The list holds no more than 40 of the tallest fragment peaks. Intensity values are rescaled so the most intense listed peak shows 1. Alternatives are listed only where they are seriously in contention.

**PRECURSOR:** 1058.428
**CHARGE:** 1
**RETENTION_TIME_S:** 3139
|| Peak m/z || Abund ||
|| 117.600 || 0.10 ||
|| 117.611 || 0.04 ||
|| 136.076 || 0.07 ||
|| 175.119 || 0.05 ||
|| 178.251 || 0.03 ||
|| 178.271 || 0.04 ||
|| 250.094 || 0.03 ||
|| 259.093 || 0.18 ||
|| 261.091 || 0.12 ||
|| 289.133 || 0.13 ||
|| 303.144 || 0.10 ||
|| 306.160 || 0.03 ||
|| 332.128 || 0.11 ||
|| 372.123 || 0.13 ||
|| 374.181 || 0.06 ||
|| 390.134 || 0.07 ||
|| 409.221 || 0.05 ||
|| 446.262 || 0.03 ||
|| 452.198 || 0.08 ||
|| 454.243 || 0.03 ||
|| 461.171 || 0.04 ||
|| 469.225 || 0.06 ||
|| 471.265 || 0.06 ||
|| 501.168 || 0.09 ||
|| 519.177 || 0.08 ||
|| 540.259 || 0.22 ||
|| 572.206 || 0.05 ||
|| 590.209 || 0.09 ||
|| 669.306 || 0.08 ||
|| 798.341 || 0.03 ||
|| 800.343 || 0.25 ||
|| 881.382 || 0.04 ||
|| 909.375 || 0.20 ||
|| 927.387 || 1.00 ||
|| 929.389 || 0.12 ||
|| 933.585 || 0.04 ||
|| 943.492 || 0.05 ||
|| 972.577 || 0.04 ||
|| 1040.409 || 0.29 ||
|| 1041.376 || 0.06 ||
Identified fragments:
* 306.160 = y2
* 469.225 = y3
* 540.259 = y4
* 669.306 = y5
* 800.343 = y6
* 929.389 = y7
* 259.093 = b2
* 390.134 = b3
* 519.177 = b4
* 590.209 = b5
* 909.375 = b7
* 501.168 = b4-H2O
* 572.206 = b5-H2O
* 881.382 = a7
* 1040.409 = precursor-H2O
* 261.091 = internal EM
* 332.128 = internal MEA
* 461.171 = internal EMEA
* 136.076 = imm Y
Call: EEMEAYRM (99%)
Molecular formula: C43H67N11O16S2
Calculated monoisotopic mass: 1057.4209 Da
Intensity explained: 50%
Bond coverage: 7 of 7
Observed mass: 1057.421 Da

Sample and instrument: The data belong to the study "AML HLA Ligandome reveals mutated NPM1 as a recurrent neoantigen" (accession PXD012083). The sample was sourced from Homo sapiens. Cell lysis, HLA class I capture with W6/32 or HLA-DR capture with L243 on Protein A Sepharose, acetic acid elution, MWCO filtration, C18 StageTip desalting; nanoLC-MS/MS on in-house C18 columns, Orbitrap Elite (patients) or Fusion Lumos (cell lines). Sample conditions: clinical group: acute myeloid leukemia; extract: HLA-bound peptides (immunoprecipitation). Was there a digestion step? No, the peptides were measured without protease treatment. The experiment used HCD for fragmentation.